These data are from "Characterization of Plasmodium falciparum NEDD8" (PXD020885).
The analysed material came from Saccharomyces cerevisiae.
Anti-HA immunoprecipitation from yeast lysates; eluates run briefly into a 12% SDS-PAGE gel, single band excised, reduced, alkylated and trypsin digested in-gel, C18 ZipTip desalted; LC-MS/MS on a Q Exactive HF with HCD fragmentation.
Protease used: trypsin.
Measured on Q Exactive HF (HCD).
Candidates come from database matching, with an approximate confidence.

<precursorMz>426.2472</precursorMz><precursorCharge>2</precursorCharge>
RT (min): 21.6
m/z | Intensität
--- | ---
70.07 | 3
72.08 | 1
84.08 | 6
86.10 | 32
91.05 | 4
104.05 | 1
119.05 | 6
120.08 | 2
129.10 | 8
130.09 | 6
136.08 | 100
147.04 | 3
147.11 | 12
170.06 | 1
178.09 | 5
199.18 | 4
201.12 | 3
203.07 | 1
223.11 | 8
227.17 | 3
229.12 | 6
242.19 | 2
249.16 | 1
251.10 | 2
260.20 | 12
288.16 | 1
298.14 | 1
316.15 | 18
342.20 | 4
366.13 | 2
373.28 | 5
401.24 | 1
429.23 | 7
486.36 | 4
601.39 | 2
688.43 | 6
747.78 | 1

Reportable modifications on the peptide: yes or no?
No, none.

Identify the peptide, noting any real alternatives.
  YSDILLK, 0.99

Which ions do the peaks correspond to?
{"imm(K-NH3)": 84.08, "imm(L/I)": 86.10, "y1-H2O": 129.10, "y1-NH3": 130.09, "imm(Y)": 136.08, "y1": 147.11, "int. IL-CO": 199.18, "int. DI-CO": 201.12, "int. SD": 203.07, "a2": 223.11, "int. IL": 227.17, "int. DI": 229.12, "y2-H2O": 242.19, "b2": 251.10, "y2": 260.20, "int. SDI-H2O": 298.14, "int. SDI": 316.15, "int. DIL": 342.20, "b3": 366.13, "y3": 373.28, "int. SDIL": 429.23, "y4": 486.36, "y5": 601.39, "y6": 688.43}

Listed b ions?
b2 and b3.